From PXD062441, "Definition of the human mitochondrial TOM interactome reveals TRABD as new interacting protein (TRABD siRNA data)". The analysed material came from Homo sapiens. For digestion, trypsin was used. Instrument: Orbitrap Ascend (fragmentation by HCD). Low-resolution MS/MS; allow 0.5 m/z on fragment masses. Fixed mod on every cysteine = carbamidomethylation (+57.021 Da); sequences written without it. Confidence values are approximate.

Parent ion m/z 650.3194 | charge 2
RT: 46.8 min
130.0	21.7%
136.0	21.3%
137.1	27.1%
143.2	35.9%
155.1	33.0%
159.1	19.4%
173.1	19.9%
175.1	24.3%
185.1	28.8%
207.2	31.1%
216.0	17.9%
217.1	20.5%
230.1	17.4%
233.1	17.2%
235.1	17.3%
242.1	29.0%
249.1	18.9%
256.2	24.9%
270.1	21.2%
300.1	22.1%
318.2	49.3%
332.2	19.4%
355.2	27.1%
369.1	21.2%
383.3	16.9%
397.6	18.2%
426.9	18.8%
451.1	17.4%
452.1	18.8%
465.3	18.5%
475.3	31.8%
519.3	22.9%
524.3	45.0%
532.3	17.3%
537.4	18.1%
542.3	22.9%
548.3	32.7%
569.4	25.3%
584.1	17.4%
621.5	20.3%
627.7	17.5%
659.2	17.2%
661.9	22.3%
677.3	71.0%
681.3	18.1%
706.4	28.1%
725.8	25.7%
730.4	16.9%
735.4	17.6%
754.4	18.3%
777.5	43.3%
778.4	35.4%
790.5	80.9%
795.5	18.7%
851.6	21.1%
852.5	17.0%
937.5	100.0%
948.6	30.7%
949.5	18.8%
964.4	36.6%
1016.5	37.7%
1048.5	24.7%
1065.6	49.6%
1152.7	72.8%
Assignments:
ion	m/z
y7	937.5
y6	790.5
y9	1152.7
y5	677.3
y8	1065.6
y2	318.2
b8-H2O	964.4
y1	155.1
y4	548.3
a2	207.2
y1-H2O	137.1
y8-NH3	1048.5
y2-H2O	300.1
Imm-Y	136.0
b2-H2O	217.1
b6-NH3	735.4
b2	235.1
Best candidate: FSQFLETEYK[Label:13C(6)15N(2)]
Est. probability: 99%
Close rivals: -
Modified residues: a heavy SILAC label on K10
Chemical formula: C55[13C]6H86N10[15N]2O19
Monoisotopic mass: 1298.6274 Da
Share of listed intensity explained: 40%
Cleavages seen: 8 of 9
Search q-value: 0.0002
Species: Homo sapiens
Measured neutral mass: 1298.624 Da